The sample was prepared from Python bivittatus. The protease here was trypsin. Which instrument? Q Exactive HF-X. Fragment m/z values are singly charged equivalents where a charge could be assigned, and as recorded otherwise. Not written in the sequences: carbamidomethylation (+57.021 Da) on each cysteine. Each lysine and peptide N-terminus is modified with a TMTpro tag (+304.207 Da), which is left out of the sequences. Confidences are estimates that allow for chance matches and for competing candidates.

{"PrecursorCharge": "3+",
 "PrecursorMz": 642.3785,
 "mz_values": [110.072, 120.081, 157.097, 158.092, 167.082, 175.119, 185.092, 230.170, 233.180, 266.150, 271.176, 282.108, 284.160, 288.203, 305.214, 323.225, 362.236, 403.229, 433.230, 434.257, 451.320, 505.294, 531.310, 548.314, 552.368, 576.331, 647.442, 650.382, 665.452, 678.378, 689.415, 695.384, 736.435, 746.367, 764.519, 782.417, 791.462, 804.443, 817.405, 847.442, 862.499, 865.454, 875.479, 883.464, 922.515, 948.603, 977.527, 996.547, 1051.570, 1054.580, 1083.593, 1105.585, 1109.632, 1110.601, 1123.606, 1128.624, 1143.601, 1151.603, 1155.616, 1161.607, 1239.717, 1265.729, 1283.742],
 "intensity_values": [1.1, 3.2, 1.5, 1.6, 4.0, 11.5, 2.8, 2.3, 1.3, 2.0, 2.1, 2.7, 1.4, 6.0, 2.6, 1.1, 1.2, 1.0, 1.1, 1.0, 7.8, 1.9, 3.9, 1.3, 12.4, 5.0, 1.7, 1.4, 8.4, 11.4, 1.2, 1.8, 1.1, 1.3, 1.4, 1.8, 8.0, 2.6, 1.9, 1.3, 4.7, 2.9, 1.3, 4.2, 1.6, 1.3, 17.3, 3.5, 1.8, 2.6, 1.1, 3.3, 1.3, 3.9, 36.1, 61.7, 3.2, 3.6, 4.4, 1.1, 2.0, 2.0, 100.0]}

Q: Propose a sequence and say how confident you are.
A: PEFLADPSVLTK
Confidence: 0.99

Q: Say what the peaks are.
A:
120.081,Imm-F
266.150,PSV-18 internal
284.160,PSV internal
305.214,intact tag
451.320,y1
531.310,b2
552.368,y2
647.442,y3-18
650.382,a3
665.452,y3
678.378,b3
764.519,y4
791.462,b4
862.499,b5
948.603,y6
977.527,b6
1143.601,b8-18
1161.607,b8

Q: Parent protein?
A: Thymopoietin isoform X1 (TMPO, A0A9F2KTE2), residues 2 to 13.

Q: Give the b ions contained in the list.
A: b2, b3, b4, b5, b6 and b8.

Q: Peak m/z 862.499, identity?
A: The identity of the m/z 862.499 peak is b5: the first 5 residues (PEFLA), charge 1+.

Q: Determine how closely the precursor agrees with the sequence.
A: Expected m/z 642.3795; deviation -1.6 ppm.